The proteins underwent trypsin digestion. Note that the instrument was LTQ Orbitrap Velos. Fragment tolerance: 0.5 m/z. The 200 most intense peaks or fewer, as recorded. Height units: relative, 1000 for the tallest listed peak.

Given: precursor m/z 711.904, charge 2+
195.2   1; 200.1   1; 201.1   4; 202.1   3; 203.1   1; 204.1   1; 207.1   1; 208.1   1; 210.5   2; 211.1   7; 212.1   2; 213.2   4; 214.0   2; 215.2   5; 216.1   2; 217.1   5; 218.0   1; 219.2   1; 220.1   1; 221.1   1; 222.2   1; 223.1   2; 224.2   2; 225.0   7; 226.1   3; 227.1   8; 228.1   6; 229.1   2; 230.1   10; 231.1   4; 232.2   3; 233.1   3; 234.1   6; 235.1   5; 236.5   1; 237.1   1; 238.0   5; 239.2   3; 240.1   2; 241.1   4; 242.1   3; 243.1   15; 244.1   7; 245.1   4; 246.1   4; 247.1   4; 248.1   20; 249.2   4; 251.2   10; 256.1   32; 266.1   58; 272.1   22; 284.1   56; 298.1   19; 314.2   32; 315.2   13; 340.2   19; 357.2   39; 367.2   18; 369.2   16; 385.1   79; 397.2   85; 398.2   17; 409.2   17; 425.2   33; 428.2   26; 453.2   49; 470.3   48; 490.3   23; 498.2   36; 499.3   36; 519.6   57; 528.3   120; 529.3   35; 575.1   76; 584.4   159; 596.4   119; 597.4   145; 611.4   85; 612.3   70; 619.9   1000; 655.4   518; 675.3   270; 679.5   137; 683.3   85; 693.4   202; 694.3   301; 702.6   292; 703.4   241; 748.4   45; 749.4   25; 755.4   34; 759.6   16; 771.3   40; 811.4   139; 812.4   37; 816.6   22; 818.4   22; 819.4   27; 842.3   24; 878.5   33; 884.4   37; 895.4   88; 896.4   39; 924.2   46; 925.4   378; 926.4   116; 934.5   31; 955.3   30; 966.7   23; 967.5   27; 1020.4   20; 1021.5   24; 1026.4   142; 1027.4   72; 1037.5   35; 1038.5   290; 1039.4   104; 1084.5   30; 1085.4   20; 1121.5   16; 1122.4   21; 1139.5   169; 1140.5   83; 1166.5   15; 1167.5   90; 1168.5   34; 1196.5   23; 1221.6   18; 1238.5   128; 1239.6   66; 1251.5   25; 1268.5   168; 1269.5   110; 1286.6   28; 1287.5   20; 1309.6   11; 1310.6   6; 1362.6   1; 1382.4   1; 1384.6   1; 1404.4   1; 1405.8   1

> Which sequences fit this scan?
{"LAAELNK[Label:13C(6)15N(2)]FMLEK[Label:13C(6)15N(2)]": 0.99}

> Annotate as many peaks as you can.
284.1  y(2)
397.2  y(3)
528.3  y(4)
675.3  y(5)
811.4  y(6)
925.4  y(7)
1038.5  y(8)
519.6  y(8)^2+
1167.5  y(9)
584.4  y(9)^2+
1238.5  y(10)
619.9  y(10)^2+
655.4  y(11)^2+
256.1  b(3)
385.1  b(4)
498.2  b(5)
748.4  b(7)
895.4  b(8)
1026.4  b(9)
1139.5  b(10)
1268.5  b(11)
266.1  y(2)-H2O
1021.5  y(8)-NH3
878.5  b(8)-NH3
1122.4  b(10)-NH3
1251.5  b(11)-NH3
357.2  a(4)
470.3  a(5)
702.6  prec-H2O^2+
398.2  y(3) iso1
529.3  y(4) iso1
749.4  b(7) iso1
812.4  y(6) iso1
896.4  b(8) iso1
926.4  y(7) iso1
1027.4  b(9) iso1
1039.4  y(8) iso1
1140.5  b(10) iso1
1168.5  y(9) iso1
1239.6  y(10) iso1
1269.5  b(11) iso1